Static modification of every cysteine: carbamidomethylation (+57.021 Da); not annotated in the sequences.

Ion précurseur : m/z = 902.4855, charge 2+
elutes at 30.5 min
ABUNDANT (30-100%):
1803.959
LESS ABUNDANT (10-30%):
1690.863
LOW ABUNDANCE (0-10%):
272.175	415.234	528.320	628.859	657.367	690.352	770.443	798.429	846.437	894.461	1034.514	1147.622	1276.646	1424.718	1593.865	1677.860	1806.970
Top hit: IPGIFELGISSQSDRGK [fairly high]
Modified residues: none; Monoisotopic mass: 1802.9527 Da; Precursor mass error: +2.1 ppm; Share of listed intensity explained: 84%; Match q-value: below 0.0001; Protein: Complement component C8 beta chain (C8B, P07358); Position in protein: 260-276; Organism: Homo sapiens; Order not fixed by the main ion series: P2-F5, G8-S11, Q12-K17
Peak identities: p = 1803.959 | y16 = 1690.863 | y10 = 1034.514 | y11 = 1147.622 | y6 = 690.352 | b6 = 657.367 | b7 = 770.443 | b5 = 528.320 | y12 = 1276.646

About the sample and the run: The specimen is from Homo sapiens. Enzyme used for proteolysis: trypsin. Spectra were acquired on maXis.